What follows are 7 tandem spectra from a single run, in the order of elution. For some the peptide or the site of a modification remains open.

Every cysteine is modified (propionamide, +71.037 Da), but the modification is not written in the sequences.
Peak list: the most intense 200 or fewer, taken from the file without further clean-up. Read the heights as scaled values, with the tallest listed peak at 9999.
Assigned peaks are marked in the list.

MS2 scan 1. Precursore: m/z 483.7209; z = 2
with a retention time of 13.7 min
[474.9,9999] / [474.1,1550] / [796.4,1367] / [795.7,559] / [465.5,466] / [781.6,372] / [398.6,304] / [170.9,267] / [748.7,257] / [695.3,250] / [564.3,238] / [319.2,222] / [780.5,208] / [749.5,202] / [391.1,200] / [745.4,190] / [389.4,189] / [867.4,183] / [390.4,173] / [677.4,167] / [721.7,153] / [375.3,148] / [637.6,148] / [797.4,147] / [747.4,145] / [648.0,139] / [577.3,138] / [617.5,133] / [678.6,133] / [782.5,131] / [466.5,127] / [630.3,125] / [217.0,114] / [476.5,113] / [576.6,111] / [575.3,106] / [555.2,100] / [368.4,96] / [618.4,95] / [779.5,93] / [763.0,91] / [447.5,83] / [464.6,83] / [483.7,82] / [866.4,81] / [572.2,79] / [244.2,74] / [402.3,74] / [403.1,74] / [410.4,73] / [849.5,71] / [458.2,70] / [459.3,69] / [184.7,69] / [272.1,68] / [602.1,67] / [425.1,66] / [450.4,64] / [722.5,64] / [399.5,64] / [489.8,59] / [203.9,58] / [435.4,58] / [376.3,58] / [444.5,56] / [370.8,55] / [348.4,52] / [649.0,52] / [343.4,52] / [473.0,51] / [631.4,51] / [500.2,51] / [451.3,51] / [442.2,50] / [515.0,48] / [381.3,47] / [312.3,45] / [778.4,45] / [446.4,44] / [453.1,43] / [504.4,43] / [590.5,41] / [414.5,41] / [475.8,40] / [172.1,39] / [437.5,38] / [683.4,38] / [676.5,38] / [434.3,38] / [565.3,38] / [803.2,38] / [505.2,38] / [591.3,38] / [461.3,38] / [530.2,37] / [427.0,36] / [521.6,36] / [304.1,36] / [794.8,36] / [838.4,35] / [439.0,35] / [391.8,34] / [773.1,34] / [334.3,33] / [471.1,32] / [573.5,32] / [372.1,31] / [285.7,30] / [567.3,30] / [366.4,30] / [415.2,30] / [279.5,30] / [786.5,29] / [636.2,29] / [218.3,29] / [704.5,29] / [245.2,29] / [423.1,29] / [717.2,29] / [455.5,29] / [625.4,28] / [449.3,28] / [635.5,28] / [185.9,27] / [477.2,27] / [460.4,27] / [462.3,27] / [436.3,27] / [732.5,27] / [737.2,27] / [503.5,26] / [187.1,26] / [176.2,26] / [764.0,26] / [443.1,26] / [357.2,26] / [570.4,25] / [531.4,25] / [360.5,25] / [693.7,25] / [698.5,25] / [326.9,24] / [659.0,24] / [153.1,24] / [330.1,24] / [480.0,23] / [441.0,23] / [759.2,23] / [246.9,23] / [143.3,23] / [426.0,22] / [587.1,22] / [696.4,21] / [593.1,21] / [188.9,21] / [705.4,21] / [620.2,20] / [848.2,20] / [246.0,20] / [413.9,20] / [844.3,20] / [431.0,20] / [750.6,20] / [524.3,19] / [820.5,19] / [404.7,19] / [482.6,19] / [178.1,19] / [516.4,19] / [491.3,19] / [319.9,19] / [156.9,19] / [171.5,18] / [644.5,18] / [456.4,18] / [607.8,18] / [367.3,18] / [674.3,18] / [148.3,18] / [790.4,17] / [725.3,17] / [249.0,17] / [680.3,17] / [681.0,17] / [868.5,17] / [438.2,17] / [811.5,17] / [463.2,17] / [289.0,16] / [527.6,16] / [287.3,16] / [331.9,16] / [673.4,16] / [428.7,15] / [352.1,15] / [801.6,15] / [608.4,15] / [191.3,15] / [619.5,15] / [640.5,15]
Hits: unassigned

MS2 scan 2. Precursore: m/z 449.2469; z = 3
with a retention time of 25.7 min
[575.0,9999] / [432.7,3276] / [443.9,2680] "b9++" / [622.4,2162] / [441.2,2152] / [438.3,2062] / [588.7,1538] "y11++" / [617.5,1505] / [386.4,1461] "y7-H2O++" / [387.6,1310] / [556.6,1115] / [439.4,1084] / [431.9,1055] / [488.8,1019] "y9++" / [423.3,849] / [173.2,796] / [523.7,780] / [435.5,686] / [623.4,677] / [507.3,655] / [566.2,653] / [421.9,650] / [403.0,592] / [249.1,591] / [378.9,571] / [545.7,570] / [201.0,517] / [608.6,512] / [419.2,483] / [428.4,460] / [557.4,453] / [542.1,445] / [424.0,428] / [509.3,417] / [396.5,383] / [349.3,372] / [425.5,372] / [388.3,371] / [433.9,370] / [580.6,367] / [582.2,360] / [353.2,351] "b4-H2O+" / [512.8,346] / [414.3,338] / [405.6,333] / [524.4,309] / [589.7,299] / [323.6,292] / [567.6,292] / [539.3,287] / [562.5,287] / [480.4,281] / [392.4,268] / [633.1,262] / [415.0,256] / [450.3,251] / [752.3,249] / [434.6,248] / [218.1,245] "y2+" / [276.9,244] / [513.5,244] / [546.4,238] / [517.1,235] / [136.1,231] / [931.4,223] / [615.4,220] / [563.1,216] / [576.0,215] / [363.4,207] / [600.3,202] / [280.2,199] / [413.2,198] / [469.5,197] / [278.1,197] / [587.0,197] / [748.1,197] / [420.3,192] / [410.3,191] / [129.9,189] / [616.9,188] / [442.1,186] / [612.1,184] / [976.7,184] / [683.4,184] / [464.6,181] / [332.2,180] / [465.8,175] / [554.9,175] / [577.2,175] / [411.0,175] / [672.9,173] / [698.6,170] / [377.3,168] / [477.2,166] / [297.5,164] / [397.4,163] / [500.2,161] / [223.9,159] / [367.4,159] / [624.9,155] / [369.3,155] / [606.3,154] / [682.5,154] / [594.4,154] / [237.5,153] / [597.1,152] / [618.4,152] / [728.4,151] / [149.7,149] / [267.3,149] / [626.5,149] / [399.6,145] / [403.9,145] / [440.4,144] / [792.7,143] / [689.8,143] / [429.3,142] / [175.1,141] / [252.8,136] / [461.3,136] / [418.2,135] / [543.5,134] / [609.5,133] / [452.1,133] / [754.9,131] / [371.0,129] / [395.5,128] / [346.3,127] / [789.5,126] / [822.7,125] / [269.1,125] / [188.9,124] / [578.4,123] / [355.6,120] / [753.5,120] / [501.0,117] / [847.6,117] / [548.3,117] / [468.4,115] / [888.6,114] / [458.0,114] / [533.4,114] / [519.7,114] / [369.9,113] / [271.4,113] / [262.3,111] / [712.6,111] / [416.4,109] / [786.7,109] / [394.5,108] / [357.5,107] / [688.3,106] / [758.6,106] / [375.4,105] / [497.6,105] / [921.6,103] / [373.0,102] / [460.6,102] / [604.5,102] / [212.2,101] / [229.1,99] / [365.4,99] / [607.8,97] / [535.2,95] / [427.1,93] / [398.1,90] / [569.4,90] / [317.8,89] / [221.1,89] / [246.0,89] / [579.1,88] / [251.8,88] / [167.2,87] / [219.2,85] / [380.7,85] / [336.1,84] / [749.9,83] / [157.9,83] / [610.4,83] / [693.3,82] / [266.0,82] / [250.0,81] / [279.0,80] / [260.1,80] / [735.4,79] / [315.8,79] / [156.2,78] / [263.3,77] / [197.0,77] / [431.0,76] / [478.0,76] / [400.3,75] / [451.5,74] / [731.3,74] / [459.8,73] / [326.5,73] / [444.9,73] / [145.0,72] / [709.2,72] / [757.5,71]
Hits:
#1 LGSLEGSEINKAK: 0.50

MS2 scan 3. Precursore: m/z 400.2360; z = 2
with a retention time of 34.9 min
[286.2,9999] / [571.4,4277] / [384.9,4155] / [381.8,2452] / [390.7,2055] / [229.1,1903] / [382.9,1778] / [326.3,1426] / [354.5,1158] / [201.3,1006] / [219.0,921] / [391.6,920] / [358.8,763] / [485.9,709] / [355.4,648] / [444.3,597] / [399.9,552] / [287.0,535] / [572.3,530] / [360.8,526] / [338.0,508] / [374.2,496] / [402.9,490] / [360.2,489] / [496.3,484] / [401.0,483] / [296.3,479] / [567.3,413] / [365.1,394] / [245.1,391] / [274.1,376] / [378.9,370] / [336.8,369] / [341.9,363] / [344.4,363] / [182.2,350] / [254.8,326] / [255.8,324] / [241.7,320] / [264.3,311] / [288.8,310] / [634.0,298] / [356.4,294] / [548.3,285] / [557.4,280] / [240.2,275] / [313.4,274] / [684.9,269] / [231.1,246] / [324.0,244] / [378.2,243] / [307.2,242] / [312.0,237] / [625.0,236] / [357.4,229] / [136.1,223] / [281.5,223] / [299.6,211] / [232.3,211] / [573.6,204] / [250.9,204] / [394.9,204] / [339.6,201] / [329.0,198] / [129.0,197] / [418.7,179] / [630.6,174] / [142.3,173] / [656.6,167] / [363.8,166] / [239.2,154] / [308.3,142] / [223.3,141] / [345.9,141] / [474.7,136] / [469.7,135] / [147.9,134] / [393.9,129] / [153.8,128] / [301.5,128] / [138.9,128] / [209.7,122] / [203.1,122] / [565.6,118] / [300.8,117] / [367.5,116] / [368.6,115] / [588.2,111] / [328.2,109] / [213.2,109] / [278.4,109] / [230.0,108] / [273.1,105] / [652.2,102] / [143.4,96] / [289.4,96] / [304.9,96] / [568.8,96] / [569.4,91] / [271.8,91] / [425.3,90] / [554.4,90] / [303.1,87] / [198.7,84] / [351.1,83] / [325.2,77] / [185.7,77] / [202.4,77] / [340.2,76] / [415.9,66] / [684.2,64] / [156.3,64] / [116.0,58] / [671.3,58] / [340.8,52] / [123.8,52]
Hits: unidentified

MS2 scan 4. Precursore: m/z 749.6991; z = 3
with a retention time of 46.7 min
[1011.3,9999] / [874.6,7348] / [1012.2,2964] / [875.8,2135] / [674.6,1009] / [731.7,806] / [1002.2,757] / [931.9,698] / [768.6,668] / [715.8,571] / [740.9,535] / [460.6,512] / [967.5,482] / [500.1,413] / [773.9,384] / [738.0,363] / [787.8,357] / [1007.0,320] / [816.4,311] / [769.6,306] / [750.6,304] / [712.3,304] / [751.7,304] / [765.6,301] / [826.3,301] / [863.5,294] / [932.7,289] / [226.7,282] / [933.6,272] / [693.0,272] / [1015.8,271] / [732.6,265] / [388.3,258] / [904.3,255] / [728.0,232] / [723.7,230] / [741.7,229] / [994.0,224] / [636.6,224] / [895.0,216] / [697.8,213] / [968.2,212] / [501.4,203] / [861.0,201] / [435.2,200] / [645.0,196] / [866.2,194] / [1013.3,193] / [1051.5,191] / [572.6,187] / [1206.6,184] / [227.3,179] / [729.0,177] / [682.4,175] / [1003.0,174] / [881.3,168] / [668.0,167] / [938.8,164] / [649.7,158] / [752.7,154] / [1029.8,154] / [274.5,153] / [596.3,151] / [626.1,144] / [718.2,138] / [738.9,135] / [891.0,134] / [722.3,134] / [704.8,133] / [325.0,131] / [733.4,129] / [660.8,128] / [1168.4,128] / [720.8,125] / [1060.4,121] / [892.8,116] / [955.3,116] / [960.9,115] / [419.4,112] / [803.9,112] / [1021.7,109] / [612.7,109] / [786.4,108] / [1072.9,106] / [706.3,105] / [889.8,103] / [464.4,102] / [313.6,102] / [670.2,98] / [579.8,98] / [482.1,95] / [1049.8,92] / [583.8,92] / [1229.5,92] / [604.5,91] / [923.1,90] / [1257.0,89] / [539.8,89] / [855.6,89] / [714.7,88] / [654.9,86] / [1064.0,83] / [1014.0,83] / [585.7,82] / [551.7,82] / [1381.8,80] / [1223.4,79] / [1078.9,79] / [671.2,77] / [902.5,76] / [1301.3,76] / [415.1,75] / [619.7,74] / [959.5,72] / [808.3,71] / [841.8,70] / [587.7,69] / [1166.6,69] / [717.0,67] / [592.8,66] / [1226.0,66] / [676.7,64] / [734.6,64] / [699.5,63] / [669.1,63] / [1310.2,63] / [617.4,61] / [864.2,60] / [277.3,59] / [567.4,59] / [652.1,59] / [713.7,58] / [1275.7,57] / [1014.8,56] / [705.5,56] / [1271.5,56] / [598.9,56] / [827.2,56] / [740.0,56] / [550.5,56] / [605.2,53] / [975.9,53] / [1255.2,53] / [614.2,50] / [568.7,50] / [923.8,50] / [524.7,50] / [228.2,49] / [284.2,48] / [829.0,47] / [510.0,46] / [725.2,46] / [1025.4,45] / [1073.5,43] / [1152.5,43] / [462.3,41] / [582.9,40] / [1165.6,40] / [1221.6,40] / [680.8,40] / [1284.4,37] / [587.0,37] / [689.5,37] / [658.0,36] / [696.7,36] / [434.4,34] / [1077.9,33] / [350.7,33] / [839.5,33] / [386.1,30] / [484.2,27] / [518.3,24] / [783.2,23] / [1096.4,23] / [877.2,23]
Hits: unassigned

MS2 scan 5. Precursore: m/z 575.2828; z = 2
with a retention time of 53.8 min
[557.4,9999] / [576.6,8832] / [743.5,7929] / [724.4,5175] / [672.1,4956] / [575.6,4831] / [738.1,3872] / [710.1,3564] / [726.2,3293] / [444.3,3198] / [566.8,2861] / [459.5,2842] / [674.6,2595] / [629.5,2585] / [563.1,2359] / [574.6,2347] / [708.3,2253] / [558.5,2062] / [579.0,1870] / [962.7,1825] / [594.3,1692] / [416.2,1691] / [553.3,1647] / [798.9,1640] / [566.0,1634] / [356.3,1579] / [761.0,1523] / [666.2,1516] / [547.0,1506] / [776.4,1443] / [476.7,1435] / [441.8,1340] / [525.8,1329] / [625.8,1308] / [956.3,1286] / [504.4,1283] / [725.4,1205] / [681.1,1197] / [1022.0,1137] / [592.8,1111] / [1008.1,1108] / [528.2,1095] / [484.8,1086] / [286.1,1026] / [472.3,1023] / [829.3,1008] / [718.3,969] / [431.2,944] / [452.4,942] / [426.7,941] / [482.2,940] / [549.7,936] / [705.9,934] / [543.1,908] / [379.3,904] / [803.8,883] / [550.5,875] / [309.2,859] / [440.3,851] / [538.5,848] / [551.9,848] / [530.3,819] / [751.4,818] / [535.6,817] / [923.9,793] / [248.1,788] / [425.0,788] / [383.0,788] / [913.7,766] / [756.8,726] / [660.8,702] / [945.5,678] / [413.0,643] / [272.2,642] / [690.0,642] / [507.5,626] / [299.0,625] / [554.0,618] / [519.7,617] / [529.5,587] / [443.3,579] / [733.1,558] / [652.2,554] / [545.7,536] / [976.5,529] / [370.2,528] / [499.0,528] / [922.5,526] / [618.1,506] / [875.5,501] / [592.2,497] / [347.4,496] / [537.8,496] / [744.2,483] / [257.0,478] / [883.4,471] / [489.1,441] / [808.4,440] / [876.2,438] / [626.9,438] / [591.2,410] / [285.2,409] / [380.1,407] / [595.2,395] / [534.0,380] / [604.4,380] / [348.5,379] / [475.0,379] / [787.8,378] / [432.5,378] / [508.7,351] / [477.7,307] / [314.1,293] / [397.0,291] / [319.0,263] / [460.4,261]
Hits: unidentified

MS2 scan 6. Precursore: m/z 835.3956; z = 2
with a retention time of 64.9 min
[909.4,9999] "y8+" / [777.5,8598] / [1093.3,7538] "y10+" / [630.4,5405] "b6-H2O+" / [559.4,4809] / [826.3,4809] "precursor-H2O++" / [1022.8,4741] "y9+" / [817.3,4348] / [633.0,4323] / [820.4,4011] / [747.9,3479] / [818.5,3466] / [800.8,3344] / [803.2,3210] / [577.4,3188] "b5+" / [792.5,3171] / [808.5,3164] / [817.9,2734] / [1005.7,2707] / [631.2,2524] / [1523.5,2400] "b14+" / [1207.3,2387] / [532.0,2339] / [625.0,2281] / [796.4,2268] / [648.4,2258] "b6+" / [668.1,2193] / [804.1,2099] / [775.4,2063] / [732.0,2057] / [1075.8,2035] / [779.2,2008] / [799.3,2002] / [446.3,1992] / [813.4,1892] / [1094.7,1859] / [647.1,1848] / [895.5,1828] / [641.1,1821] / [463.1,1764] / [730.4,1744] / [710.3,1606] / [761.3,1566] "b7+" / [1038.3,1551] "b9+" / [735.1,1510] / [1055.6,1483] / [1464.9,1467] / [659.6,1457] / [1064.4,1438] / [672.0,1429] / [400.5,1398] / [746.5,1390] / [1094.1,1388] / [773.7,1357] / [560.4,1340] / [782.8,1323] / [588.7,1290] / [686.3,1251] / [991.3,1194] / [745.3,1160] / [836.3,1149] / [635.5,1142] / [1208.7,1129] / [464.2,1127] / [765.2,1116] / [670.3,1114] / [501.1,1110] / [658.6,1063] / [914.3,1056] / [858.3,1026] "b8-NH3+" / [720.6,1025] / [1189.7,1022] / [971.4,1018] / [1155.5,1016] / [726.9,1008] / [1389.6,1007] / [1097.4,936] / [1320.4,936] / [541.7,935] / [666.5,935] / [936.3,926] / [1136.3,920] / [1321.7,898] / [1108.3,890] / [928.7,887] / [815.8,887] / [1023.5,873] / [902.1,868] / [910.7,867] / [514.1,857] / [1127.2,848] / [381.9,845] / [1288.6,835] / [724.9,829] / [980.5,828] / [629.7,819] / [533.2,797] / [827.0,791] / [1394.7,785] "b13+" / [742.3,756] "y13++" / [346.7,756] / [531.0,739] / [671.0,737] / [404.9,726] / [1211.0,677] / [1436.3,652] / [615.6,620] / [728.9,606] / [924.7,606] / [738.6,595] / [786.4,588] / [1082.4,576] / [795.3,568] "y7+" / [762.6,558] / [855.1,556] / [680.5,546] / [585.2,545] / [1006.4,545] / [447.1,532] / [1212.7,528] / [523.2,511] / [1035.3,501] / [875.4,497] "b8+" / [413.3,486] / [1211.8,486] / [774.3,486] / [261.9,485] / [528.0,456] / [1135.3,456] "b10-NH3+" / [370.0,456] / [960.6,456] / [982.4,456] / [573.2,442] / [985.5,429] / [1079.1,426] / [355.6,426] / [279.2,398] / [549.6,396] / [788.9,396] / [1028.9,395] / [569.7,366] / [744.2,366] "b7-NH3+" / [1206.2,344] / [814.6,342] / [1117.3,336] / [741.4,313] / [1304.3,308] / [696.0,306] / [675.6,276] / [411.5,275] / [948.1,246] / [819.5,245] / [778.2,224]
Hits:
#1 EGYNIAINYNGNAEK: 0.95
Protein: 3-oxoacyl-[acyl-carrier-protein] reductase (fabG, A0A4P9C3S2); Position in protein: 28-42; Species: Eubacterium maltosivorans

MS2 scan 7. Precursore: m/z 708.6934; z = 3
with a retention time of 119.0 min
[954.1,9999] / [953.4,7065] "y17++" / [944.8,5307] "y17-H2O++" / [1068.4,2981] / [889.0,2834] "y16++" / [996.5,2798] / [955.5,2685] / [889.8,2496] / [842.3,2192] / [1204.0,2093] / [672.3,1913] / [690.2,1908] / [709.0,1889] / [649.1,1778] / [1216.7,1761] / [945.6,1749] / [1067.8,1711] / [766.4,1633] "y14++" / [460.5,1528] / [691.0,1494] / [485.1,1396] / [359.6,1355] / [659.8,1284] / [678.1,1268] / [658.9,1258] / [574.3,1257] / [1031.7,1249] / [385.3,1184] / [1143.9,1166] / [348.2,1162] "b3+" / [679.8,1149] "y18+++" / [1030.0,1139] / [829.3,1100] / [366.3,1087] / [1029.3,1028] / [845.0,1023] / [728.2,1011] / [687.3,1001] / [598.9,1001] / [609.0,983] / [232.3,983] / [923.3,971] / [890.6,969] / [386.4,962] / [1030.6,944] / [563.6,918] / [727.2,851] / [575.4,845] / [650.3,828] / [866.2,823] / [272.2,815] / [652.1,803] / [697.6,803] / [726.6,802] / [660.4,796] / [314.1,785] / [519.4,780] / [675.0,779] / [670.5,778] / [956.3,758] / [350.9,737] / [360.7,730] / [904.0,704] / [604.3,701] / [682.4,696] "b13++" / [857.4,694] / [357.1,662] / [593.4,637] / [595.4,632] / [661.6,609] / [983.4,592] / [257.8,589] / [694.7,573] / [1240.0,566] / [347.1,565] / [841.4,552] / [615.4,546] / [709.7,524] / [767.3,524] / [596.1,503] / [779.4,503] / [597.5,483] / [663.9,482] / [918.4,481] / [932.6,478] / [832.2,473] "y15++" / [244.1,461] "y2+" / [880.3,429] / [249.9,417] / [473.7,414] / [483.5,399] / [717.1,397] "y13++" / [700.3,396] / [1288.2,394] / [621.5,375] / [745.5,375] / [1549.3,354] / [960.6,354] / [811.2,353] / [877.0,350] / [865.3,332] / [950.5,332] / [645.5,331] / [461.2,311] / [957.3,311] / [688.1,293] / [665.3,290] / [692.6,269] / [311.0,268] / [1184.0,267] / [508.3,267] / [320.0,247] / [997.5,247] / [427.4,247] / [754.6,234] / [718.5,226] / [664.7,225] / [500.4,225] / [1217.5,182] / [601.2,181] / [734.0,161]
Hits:
#1 SMENMVEVASDLGYLKIPK: 0.95
Protein: Ribonuclease J (rnj, A0A4V1GLY9); Position in protein: 286-304; Species: Eubacterium maltosivorans

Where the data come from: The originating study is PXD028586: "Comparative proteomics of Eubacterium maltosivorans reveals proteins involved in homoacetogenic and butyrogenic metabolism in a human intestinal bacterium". The sample was sourced from Eubacterium maltosivorans. Recorded for this sample: material: cells; time: late exponential phase. Proteolytic enzyme: trypsin. Fragmentation: CID; instrument: LTQ Orbitrap. Low-resolution MS/MS; allow 0.5 m/z on fragment masses.